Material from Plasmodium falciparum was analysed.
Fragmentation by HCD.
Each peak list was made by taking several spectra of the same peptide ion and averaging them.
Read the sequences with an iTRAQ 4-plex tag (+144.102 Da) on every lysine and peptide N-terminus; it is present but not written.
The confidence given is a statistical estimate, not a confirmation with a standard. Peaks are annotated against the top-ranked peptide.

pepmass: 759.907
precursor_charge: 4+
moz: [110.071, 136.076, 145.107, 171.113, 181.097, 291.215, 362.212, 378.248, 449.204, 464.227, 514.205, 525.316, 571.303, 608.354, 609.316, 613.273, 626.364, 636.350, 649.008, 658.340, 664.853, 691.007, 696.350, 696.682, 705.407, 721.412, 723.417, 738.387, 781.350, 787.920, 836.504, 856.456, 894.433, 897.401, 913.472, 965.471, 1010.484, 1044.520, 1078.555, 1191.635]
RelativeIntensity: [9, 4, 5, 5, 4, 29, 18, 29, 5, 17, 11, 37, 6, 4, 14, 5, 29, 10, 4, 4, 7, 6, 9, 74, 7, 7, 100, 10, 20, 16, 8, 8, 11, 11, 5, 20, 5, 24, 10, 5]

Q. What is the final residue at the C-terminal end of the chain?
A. Lysine [K].

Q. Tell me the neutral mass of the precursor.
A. 3035.599 Da, found by subtracting 1.00728 from the m/z and multiplying the difference by 4.

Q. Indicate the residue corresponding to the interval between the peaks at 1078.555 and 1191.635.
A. The observed gap, 113.080, agrees with the residue mass of leucine or isoleucine (L/I), 113.084.

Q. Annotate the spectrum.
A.
- H immonium, 110.071
- whole tag, 145.107
- y1, 291.215
- y5^2, 362.212
- y2, 378.248
- b3, 464.227
- internal HNFD, 514.205
- y3, 525.316
- b14^3, 571.303
- y4-18, 608.354
- b15^3, 609.316
- y4, 626.364
- b16^3, 658.340
- b11^2, 664.853
- b17^3, 696.682
- y5-18, 705.407
- y5, 723.417
- b12^2, 738.387
- b6, 781.350
- b13^2, 787.920
- y6, 836.504
- b14^2, 856.456
- b7, 894.433
- b15^2, 913.472
- b8, 965.471
- b17^2, 1044.520
- b9, 1078.555
- b10, 1191.635

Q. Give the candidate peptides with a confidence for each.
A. FGDSTELALLHFVHNFDILPTFSK
Probability correct: 99%